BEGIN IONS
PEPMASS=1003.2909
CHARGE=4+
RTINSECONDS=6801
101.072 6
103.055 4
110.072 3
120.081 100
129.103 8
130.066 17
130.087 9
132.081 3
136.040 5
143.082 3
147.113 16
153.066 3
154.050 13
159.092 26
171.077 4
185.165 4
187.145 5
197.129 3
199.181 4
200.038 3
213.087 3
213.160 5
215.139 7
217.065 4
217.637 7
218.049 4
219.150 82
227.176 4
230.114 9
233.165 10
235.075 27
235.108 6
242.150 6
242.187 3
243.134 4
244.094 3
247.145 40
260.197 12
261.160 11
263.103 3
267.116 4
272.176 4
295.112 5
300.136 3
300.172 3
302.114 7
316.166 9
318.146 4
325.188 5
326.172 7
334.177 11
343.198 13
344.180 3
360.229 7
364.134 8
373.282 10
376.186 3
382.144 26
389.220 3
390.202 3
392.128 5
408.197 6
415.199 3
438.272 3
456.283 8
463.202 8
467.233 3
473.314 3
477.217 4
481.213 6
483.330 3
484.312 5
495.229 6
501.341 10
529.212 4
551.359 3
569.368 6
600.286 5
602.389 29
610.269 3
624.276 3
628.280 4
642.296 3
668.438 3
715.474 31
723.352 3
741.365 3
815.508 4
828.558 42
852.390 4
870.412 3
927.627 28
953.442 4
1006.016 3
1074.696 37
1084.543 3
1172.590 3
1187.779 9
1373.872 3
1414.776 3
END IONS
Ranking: {"VFSM[Oxidation]FLETLVDFIQVHKDDLQDWLFVLLTQLLK": "confident"}
Modified residues: oxidation on M4; Formula: C191H293N41O51S; Precursor mass error: +0.7 ppm; Matched intensity: 87%; Backbone bonds with an ion: 18 of 32; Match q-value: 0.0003; Protein match: CLIP-associating protein 2 (CLASP2, O75122); Protein's organism: Homo sapiens; Observed mass: 4009.134 Da; Stretches of unproven order: V1-F2, T8-L9, V10-D22
Peaks accounted for: y1 at 147.113, y2 at 260.197, y3 at 373.282, y3++ at 187.145, y4 at 501.341, y5 at 602.389, y6 at 715.474, y7 at 828.558, y8 at 927.627, y9 at 1074.696, y10 at 1187.779, y11 at 1373.872, b2 at 247.145, b3 at 334.177, b4 at 481.213, b5 at 628.280, b6 at 741.365, b7 at 870.412, b9 at 1084.543, y1-H2O at 129.103, y1-NH3 at 130.087, y2-H2O at 242.187, y4-H2O at 483.330, y4-NH3 at 484.312, b3-H2O at 316.166, b4-H2O at 463.202, b5-H2O at 610.269, b6-H2O at 723.352, b8-H2O at 953.442, a2 at 219.150, a5 at 600.286, int(LV-CO) at 185.165, int(TL-H2O) at 197.129, int(LL-CO) at 199.181, int(LV) at 213.160, int(TL) at 215.139, int(SM[Oxidation]-H2O) at 217.065, int(LL) at 227.176, int(TQ) at 230.114, int(FL-CO) at 233.165, int(SM[Oxidation]) at 235.075, int(FS) at 235.108, int(IQ) at 242.150, int(LE) at 243.134, int(QD) at 244.094, int(FL) at 261.160, int(DF) at 263.103, int(M[Oxidation]F-CO) at 267.116, int(WL-CO) at 272.176, int(M[Oxidation]F) at 295.112, int(WL) at 300.172, int(DW) at 302.114, int(LTQ-H2O) at 325.188, int(LET-H2O) at 326.172, int(LTQ) at 343.198, int(LET) at 344.180, int(LFV) at 360.229, int(FSM[Oxidation]-H2O) at 364.134, int(DFI) at 376.186, int(FSM[Oxidation]) at 382.144, int(FIQ) at 389.220, int(FLE) at 390.202, int(M[Oxidation]FL) at 408.197, int(DWL) at 415.199, int(LLTQ) at 456.283, int(LFVL) at 473.314, int(SM[Oxidation]FL) at 495.229, int(FSM[Oxidation]F) at 529.212, immonium Q at 101.072, immonium H at 110.072, immonium F at 120.081, immonium W at 159.092

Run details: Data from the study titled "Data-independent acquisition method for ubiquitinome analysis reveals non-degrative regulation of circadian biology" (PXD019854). Organism(s): Homo sapiens. The sample: strain: U2OS; material: cells; treatment: MG132 (proteasome inhibitor); dose: 10 µM; time: 4 h; medium: DMEM with 10% fetal bovine serum; extract: diGly (K-ε-GG) antibody enrichment; fraction: pool P2. Digestion: trypsin. Instrument: Q Exactive; fragmentation: HCD.